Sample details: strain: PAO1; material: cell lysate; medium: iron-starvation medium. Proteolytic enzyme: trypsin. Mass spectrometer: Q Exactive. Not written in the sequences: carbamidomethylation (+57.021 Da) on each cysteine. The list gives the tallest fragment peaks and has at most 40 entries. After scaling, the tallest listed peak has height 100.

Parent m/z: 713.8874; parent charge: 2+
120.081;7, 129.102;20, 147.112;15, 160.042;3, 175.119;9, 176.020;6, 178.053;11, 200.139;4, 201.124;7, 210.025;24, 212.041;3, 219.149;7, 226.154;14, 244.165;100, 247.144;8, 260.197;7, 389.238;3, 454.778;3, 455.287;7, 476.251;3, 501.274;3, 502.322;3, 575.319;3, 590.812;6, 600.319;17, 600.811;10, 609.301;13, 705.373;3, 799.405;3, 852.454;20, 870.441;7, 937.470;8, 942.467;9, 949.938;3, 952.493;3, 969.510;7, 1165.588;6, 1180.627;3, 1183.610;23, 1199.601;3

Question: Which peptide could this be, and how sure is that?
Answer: VFTNIHSAVVDPK (99%)

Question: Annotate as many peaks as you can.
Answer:
120.081: Imm-F
129.102: y1-H2O
147.112: y1
219.149: a2
226.154: y2-H2O
244.165: y2
247.144: b2
476.251: b9-H2O²⁺
575.319: b5
590.812: y11²⁺
705.373: p-NH3²⁺
799.405: b7
852.454: y8
870.441: b8
952.493: b9-NH3
969.510: b9
1165.588: b11-H2O
1180.627: y11
1183.610: b11

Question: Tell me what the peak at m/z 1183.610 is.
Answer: Ion: b11. m/z: 1183.610. Corresponds to the first 11 residues (VFTNIHSAVVD), charge 1+.

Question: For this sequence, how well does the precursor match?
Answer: Theory gives m/z 713.8881; the error is then -1.0 ppm.

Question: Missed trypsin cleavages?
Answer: The peptide contains none.

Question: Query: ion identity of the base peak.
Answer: m/z 244.165, ion y2, the last 2 residues (PK), charge 1+.